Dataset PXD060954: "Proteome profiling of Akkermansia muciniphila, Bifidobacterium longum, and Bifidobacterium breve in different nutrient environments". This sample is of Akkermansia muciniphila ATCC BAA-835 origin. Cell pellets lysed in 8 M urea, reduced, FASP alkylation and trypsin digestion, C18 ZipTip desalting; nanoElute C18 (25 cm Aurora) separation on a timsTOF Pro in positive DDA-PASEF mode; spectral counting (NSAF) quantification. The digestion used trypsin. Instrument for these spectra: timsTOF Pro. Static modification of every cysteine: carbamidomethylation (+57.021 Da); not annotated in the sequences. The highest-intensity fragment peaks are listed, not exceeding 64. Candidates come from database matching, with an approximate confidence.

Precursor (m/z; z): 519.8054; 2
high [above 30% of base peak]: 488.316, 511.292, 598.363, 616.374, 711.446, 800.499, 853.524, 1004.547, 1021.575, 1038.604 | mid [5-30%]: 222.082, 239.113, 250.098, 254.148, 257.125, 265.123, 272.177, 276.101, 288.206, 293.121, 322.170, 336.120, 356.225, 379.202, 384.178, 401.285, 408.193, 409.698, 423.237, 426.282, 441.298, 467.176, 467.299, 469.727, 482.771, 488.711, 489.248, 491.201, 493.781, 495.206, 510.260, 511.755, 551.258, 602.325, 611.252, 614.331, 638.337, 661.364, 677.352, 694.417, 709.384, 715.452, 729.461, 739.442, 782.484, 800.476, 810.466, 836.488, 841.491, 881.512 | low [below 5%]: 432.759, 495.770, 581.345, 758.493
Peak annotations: nothing assigned
Rank 1: not identified
Precursor neutral mass: 1037.596 Da